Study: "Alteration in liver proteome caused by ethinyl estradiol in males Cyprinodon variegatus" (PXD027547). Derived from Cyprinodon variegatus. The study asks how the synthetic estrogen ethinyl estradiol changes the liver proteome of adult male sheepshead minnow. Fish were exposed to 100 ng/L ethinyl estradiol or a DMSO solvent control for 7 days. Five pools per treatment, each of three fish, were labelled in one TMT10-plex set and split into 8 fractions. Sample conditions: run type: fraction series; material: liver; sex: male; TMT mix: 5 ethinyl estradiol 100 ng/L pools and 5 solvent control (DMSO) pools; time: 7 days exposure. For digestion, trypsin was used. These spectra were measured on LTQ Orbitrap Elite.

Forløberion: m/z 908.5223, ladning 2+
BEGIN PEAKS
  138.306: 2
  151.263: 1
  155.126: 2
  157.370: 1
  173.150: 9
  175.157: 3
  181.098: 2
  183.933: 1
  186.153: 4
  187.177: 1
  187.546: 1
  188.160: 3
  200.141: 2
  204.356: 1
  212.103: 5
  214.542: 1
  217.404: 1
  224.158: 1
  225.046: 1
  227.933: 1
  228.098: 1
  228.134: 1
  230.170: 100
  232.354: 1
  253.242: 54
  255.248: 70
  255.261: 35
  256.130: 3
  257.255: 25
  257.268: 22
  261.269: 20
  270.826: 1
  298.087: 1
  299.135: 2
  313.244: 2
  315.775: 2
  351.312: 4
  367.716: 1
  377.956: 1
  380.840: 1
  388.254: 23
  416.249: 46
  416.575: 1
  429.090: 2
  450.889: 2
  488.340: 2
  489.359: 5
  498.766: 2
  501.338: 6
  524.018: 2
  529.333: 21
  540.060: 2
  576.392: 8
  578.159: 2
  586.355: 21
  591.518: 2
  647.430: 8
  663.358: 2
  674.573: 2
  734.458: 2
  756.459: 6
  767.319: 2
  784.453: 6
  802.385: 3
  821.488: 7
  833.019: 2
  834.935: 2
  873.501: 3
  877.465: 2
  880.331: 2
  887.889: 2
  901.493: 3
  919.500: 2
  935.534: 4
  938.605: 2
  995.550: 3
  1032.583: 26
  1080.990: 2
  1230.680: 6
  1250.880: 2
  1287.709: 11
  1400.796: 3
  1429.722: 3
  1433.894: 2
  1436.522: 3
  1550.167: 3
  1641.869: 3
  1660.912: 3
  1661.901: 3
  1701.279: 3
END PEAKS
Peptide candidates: {"[TMT6plex]-WLGPTPNSSASK[TMT6plex]L": "99%"}
Modifications: a TMT 6/10/11-plex tag on the N-terminus and a TMT 6/10/11-plex tag on K12; Chemical formula: C77[13C]8H136N18[15N]2O23; Share of listed intensity explained: 47%; Bond coverage: 10 of 12; Species: Cyprinodon variegatus; Residues the ladder does not order: P4-T5, K12-L13
Labelled peaks: 230.17 cleaved tag; 256.13 int(GPT); 299.14 int(PNS); 388.25 a1; 416.25 b1; 489.36 y2; 501.34 a2; 529.33 b2; 576.39 y3; 586.36 b3; 647.43 y4; 734.46 y5; 756.46 a5; 784.45 b5; 821.49 y6; 935.53 y7; 995.55 b7; 1032.58 y8; 1230.68 y10; 1287.71 y11; 1400.80 y12